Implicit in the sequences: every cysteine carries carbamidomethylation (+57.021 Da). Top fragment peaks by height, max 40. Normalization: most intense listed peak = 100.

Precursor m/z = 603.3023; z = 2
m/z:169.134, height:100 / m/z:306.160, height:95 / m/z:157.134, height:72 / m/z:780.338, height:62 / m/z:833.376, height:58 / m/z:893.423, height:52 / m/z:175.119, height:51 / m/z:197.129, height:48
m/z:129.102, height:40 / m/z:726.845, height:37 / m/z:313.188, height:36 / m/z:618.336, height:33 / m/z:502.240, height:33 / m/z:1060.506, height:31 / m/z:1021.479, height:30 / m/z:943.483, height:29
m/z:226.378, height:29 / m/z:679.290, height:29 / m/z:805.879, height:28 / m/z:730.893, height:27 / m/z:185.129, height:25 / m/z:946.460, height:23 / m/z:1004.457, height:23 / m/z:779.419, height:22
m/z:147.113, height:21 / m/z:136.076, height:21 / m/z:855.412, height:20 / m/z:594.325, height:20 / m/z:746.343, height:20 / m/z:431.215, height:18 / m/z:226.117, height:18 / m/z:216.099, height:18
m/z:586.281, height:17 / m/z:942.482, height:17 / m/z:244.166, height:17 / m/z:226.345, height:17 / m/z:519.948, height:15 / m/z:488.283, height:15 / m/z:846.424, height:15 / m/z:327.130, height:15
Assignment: AIQLTSDESNK
Probability correct: 0.99
Elemental formula: C49H84N14O21
Calculated mass: 1204.5935 Da
Precursor mass error: -2.9 ppm
Intensity explained: 33%
Cleavages seen: 5 of 10
Organism: Homo sapiens
Observed mass: 1204.590 Da
Order taken from the database: A1-I2, S6-N10
Labelled peaks:
- 129.10: y1-H2O
- 147.11: y1
- 157.13: a2
- 185.13: b2
- 313.19: b3
- 502.24: y9-H2O^2
- 679.29: y6
- 780.34: y7
- 893.42: y8
- 1004.46: y9-NH3
- 1021.48: y9

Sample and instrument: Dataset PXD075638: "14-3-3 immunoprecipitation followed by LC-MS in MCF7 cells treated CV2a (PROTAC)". The sample material stems from Homo sapiens. Experimental condition: strain: MCF7; material: cells; extract: pan-14-3-3 immunoprecipitation. Digestion of the proteins employed trypsin. MS2 spectra: HCD, acquired on Orbitrap Exploris 480.